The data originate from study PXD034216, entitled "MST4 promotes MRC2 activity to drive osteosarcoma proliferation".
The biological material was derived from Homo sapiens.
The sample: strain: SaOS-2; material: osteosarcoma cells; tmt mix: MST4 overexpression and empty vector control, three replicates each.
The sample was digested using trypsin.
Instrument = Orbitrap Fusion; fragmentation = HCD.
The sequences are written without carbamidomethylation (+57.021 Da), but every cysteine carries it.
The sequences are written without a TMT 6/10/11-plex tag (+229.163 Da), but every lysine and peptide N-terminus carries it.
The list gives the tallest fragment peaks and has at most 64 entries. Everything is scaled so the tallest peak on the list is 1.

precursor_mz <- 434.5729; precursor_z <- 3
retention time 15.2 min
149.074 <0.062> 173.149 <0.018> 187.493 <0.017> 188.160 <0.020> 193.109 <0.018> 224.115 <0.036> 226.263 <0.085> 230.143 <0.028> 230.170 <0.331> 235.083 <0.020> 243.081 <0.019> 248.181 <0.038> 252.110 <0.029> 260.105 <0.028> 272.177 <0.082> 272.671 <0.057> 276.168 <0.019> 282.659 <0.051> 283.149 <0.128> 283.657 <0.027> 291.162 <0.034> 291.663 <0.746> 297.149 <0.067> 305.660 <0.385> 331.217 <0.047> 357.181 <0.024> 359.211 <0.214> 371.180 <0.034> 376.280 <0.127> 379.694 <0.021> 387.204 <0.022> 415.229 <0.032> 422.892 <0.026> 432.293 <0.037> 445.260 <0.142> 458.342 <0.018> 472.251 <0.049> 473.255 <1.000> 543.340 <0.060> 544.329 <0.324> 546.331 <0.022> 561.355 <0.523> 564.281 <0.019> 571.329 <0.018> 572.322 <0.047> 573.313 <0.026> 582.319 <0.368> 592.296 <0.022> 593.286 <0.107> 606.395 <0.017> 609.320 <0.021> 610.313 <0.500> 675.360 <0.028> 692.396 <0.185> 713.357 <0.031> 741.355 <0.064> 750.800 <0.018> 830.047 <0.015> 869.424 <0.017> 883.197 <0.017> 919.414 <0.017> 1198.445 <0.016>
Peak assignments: y1 (376.280), y3 (561.355), y4 (692.396), y5++ (415.229), y6++ (472.251), b1 (359.211), b2 (473.255), b3 (610.313), b3++ (305.660), b4 (741.355), b4++ (371.180), y3-NH3 (544.329), y3-NH3++ (272.671), b3-NH3 (593.286), b3-NH3++ (297.149), a1 (331.217), a2 (445.260), a3 (582.319), a4 (713.357), NH-CO internal (224.115), NH internal (252.110), MQ internal (260.105), intact tag (230.170)
Peptide call: ENHMQGK [99%]
Modifications: only the fixed ones
Molecular formula: C49[13C]8H94N14[15N]2O16S
Calculated monoisotopic mass: 1300.6964 Da
Error: +0.4 ppm
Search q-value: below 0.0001
Precursor neutral mass: 1300.697 Da
Residues the ladder does not order: Q5-G6